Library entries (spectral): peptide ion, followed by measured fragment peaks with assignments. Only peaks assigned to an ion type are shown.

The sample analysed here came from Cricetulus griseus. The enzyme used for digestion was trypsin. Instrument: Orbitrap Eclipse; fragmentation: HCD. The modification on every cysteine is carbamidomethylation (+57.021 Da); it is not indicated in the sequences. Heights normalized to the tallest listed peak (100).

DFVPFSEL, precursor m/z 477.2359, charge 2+
mass 235.108 I 100 assignment a_2
mass 263.103 I 79 assignment b_2
mass 132.102 I 61 assignment y_1
mass 217.134 I 36 assignment int. PF-CO
mass 245.129 I 31 assignment int. PF
mass 332.161 I 28 assignment int. PFS
mass 243.134 I 27 assignment y_2-H2O
mass 314.150 I 26 assignment int. PFS-H2O
mass 461.203 I 24 assignment int. PFSE
mass 217.082 I 23 assignment int. SE
mass 592.298 I 21 assignment y_5
mass 120.081 I 19 assignment immonium F
mass 102.055 I 18 assignment immonium E
mass 197.129 I 12 assignment int. VP
mass 362.171 I 10 assignment b_3
mass 199.072 I 8 assignment int. SE-H2O
mass 189.087 I 6 assignment int. SE-CO
mass 691.366 I 6 assignment y_6
mass 330.166 I 6 assignment y_3-H2O
mass 459.223 I 5 assignment b_4
mass 431.230 I 5 assignment a_4
mass 574.289 I 5 assignment y_5-H2O
mass 348.176 I 4 assignment y_3
mass 364.149 I 4 assignment int. FSE
mass 346.141 I 4 assignment int. FSE-H2O
mass 344.197 I 3 assignment int. FVP
mass 261.145 I 3 assignment y_2
mass 344.161 I 3 assignment b_3-H2O
mass 169.134 I 2 assignment int. VP-CO
Reliability: confident, 99%